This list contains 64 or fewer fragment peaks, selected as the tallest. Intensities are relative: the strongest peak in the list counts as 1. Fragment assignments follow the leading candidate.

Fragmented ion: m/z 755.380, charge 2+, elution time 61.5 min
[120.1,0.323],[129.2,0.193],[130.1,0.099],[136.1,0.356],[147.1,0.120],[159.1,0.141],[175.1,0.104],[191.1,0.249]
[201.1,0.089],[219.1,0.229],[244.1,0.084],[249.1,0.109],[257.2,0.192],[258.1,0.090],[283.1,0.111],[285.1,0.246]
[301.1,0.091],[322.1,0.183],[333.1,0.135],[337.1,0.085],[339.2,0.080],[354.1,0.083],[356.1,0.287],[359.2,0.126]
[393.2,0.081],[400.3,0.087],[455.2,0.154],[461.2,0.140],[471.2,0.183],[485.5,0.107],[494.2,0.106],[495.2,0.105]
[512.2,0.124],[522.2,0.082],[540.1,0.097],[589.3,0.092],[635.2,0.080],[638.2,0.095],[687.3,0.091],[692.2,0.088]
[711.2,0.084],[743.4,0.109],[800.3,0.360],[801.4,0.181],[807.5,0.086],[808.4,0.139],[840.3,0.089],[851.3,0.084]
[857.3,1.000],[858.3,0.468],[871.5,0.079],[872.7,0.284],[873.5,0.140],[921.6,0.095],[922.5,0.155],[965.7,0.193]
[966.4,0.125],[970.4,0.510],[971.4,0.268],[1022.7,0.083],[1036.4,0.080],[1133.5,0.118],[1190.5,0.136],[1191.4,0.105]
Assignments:
857.3	y8
970.4	y9
858.3	y8 iso1
800.3	y7
136.1	Y immonium
120.1	F immonium
971.4	y9 iso1
191.1	a2
219.1	b2
801.4	y7 iso1
159.1	W immonium
461.2	y4
1190.5	y11
333.1	y2
359.2	b4-H2O
512.2	a5
147.1	y1
1133.5	y10
1191.4	y11 iso1
540.1	b5
589.3	y5
840.3	y8-NH3
692.2	b7-H2O
807.5	b8
522.2	b5-H2O
635.2	b6-H2O
First choice: AFTGYLGPNQGAWK
Confidence: very strong
Modifications: none
Backbone bonds with an ion: 11 of 13
Source protein: S-formylglutathione hydrolase (A0A913XG24)
Taxon: Exaiptasia diaphana
Neutral mass: 1508.745 Da
Order taken from the database: A1-F2, G11-A12

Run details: Source species: Exaiptasia diaphana. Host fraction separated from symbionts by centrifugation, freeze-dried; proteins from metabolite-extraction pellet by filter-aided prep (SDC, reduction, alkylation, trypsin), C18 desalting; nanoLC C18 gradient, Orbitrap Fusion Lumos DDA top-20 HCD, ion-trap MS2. Experimental condition: material: host tissue fraction (symbionts removed). Digestion was done with trypsin. The measurements used Orbitrap Fusion Lumos as the mass spectrometer and HCD for fragmentation. Fragments were measured at unit resolution, so match them within 0.5 m/z.